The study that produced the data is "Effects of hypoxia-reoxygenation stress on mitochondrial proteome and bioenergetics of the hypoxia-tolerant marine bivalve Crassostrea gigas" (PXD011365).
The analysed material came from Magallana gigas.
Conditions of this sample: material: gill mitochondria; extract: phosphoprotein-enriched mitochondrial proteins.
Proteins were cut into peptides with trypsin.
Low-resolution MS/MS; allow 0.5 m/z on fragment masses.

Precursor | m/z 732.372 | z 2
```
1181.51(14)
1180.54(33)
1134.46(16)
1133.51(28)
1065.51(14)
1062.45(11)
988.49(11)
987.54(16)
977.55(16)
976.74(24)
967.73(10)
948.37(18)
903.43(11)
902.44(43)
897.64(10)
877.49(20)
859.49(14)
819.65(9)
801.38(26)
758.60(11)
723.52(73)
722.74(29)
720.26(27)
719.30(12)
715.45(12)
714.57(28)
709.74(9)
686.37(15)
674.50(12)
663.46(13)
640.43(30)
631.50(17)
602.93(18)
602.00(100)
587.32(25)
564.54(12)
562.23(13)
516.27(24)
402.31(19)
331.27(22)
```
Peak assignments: 331.27 y3 +PSK, 402.31 y4 +A, 516.27 y5 +N, 587.32 y6 +A, 686.37 y7 +V, 801.38 y8 +D, 902.44 y9 +T, 1065.51 y10 +Y, 1180.54 y11 +D, 640.43 y12^2 +V, 562.23 b5, 663.46 b6 +T, 877.49 b8 +DV, 948.37 b9 +A, 1062.45 b10 +N, 1133.51 b11 +A, 859.49 b8-18, 723.52 prec-18^2, 903.43 y9 M+1, 1134.46 b11 M+1, 1181.51 y11 M+1
Leading candidate: ALVDYTDVANAPSK
Posterior probability: 99%
Competing matches: none in contention
PTMs: none
Chemical formula: C64H102N16O23
Explained intensity: 56%
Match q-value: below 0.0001
Observed mass: 1462.729 Da
Order not fixed by the main ion series: A1-L2, P12-K14